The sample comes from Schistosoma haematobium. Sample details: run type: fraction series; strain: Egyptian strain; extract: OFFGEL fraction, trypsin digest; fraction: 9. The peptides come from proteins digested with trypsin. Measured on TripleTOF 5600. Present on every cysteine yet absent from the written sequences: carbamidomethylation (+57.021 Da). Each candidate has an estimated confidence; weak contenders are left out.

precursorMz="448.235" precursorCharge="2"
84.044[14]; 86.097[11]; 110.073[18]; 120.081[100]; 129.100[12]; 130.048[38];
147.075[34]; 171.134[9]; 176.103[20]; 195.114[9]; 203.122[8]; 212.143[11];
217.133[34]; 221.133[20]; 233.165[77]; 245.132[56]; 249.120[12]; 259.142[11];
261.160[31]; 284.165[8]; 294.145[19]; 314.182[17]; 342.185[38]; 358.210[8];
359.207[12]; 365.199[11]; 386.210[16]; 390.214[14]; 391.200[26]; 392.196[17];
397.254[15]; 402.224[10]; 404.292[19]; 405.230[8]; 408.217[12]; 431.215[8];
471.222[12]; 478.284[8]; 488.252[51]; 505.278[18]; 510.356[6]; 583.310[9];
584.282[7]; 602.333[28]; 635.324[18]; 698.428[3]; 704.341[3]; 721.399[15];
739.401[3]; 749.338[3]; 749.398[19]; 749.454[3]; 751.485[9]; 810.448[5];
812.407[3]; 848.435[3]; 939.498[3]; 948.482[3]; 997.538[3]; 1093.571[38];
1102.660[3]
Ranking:
- FIFPPFQ: 0.98
Calculated monoisotopic mass: 894.4640 Da
Share of listed intensity explained: 50%
Observed mass: 894.455 Da
Fragment ions: 147.075 is y1 +Q | 294.145 is y2 +F | 391.200 is y3 +P | 488.252 is y4 +P | 635.324 is y5 +F | 261.160 is b2 +FI | 505.278 is b4 +FP | 602.333 is b5 +P | 749.398 is b6 +F | 130.048 is y1-NH3 | 471.222 is y4-NH3 | 390.214 is b3-H2O | 233.165 is a2 | 195.114 is int PP | 358.210 is int IFP | 84.044 is imm. Q-NH3 | 86.097 is imm. L/I | 120.081 is imm. F